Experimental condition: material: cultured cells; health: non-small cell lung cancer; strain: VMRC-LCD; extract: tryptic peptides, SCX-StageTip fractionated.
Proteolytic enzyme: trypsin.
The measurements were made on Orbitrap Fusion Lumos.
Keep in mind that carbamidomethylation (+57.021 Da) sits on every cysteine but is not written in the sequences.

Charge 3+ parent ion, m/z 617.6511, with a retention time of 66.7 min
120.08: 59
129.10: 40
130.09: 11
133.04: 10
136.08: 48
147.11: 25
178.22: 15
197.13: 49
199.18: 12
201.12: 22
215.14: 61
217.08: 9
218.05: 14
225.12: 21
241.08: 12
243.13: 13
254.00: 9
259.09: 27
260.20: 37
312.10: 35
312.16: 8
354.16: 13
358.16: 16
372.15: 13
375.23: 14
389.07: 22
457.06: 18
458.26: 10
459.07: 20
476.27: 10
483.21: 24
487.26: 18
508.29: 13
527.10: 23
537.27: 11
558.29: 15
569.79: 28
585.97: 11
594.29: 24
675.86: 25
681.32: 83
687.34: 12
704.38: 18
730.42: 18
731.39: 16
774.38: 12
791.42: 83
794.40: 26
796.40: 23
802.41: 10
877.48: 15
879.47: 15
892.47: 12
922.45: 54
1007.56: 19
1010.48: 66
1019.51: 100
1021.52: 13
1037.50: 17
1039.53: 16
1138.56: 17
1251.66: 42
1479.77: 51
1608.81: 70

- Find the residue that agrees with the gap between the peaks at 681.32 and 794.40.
  Delta = 113.08; match: leucine or isoleucine (L/I) (residue mass 113.08).

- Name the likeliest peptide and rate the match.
  * ELEEVLKSELSGNFEK, probability 99%

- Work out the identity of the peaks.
  681.32 → y6
1608.81 → y14
1010.48 → y9
215.14 → a2
120.08 → imm F
1479.77 → y13
1251.66 → y11
129.10 → y1-H2O
569.79 → y10 2+
259.09 → int. EE
794.40 → y7
147.11 → y1
675.86 → y12 2+
483.21 → b4-H2O
594.29 → y5
796.40 → y14-NH3 2+
201.12 → int. LS
225.12 → b2-H2O
1138.56 → y10
358.16 → int. EEV
1039.53 → b9-H2O
243.13 → b2
354.16 → b3-H2O
241.08 → int. EE-H2O
130.09 → y1-NH3
537.27 → y4
458.26 → int. LKSE
217.08 → int. SE

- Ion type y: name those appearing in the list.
  y1, y4, y5, y6, y7, y9, y10, y11, y12, y13 and y14.

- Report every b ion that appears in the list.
  b2.

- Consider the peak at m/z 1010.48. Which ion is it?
  m/z 1010.48 is labelled y9, which refers to the last 9 residues (SELSGNFEK), charge 1+.

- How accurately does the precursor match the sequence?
  With a calculated m/z of 617.6509, the error comes to +0.3 ppm.